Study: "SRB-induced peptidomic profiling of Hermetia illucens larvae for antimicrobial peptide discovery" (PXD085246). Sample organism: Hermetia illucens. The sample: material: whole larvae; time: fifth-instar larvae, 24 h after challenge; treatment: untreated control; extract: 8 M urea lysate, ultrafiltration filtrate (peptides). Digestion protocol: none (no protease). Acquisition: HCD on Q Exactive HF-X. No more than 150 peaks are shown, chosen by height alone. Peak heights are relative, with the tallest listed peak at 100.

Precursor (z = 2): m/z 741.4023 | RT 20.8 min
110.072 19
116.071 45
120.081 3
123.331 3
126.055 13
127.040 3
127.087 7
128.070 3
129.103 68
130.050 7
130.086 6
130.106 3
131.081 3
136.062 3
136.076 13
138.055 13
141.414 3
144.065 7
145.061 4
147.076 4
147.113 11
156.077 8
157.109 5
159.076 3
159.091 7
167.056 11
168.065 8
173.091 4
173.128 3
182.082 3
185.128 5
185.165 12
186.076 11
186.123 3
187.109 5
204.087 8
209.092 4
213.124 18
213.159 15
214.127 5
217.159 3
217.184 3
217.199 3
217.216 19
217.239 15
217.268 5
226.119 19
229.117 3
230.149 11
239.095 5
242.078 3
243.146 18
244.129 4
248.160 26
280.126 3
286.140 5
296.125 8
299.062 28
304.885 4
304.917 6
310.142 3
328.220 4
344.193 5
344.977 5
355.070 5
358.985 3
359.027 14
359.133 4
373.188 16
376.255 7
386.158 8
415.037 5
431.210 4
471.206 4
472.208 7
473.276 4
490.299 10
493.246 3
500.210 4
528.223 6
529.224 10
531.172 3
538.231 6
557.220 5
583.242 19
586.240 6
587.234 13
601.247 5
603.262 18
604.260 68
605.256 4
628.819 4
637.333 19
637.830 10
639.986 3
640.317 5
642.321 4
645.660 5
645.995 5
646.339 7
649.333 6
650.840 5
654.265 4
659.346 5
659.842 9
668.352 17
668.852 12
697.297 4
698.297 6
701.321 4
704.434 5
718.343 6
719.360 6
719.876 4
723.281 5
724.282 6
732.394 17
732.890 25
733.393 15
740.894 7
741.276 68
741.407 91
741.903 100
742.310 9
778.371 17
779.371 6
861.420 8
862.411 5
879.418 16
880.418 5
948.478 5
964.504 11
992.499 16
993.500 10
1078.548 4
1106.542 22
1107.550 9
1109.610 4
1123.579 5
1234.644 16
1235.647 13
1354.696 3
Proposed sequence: RTDLYETINKTK, 0.99
Mods: none | Chemical formula: C64H108N18O22 | Error: +1.0 ppm | Share of listed intensity explained: 43% | Bond coverage: 8 of 11 | From protein: omega-amidase (HERILL_LOCUS7309, A0A7R8UPA0) | Position in protein: 268-279 | Taxon: Hermetia illucens | Observed mass: 1480.790 Da | Residues the ladder does not order: R1-D3, L4-Y5
Peak annotations: 129.103 y1-H2O, 130.086 y1-NH3, 130.106 y1-H2O M+1, 136.076 imm Y, 147.113 y1, 230.149 y2-H2O, 248.160 y2, 344.193 internal NKT, 373.188 b3, 376.255 y3, 431.210 b7-H2O++, 473.276 y4-NH3, 490.299 y4, 649.333 b5, 659.346 b11-H2O++, 659.842 b11-NH3++, 668.352 b11++, 668.852 b11++ M+1, 704.434 y6, 732.394 p-H2O++, 732.890 p-NH3++, 733.393 p-NH3++ M+1, 741.407 p++, 741.903 p++ M+1, 778.371 b6, 779.371 b6 M+1, 861.420 b7-H2O, 862.411 b7-NH3, 879.418 b7, 880.418 b7 M+1, 964.504 a8, 992.499 b8, 993.500 b8 M+1, 1078.548 a9, 1106.542 b9, 1107.550 b9 M+1, 1109.610 y9, 1234.644 b10, 1235.647 b10 M+1